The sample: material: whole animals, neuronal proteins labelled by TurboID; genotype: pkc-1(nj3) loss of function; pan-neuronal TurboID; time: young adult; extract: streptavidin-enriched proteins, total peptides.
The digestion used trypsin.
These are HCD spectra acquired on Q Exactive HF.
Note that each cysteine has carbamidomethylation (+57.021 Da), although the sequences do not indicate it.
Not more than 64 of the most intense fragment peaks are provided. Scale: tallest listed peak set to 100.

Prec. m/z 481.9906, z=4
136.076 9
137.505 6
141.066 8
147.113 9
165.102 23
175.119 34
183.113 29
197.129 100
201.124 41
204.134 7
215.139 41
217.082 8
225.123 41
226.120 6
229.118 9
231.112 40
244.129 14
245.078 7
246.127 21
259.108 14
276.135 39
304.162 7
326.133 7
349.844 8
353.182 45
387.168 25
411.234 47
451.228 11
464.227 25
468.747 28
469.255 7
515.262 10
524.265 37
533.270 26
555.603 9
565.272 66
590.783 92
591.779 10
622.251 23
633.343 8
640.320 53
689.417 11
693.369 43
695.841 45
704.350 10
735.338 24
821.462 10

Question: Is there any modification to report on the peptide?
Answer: No reportable modification.

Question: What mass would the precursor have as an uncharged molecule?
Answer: In daltons, 1923.933, from (m/z − 1.00728) × 4.

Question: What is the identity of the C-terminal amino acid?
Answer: R, that is, arginine.

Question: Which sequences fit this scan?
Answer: ELQFQVDEDKKNFER [confident]

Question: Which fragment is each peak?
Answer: [(590.783, "y(9)++"), (565.272, "y(4)"), (640.320, "y(10)++"), (411.234, "y(6)++"), (695.841, "y(11)-NH3++"), (353.182, "b(3)-H2O"), (693.369, "y(5)"), (225.123, "b(2)-H2O"), (215.139, "a(2)"), (276.135, "int QF"), (524.265, "y(8)-H2O++"), (175.119, "y(1)"), (468.747, "y(7)++"), (533.270, "y(8)++"), (244.129, "int DK"), (451.228, "y(3)"), (821.462, "y(6)"), (704.350, "y(11)++"), (217.082, "int DE-CO"), (304.162, "y(2)"), (245.078, "int DE"), (226.120, "y(3)++")]